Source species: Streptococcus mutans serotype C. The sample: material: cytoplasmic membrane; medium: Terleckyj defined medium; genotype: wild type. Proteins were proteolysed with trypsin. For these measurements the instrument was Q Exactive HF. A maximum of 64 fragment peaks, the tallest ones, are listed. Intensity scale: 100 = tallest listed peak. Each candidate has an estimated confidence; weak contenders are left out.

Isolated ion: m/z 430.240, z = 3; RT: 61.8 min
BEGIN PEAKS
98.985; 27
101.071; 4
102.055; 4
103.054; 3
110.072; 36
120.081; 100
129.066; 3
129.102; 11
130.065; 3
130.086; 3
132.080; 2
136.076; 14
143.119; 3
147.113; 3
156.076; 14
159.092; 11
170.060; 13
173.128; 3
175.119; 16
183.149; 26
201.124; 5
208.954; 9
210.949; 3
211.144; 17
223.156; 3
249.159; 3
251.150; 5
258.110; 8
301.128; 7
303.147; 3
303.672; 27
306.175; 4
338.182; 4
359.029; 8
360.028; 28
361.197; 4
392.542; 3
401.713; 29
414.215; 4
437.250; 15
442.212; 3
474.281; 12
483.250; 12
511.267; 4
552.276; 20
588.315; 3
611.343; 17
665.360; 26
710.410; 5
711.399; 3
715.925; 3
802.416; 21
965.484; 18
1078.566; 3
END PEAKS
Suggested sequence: LPLYHLDVYR (99%)
Elemental formula: C62H93N15O15 | Theoretical neutral mass: 1287.6976 Da | Intensity explained: 49% | Cleavages seen: 9 of 9 | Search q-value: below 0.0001 | Protein match: tRNA threonylcarbamoyladenosine biosynthesis protein TsaE (tsaE, A0AAX1K147) | Measured neutral mass: 1287.698 Da | Residues whose order the peaks leave open: none
What each peak is:
y1 +R: 175.119
y2 +Y: 338.182
y3 +V: 437.250
y4 +D: 552.276
y5 +L: 665.360
y6 +H: 802.416
y6(2+): 401.713
y7 +Y: 965.484
y7(2+): 483.250
y8 +L: 1078.566
y9(2+) +P: 588.315
y9(3+): 392.542
b2 +LP: 211.144
b5-H2O(2+): 303.672
a2: 183.149
internal HL-CO: 223.156
internal HL: 251.150
internal YH: 301.128
internal LYH: 414.215
internal PLYH: 511.267
immonium H: 110.072
immonium Y: 136.076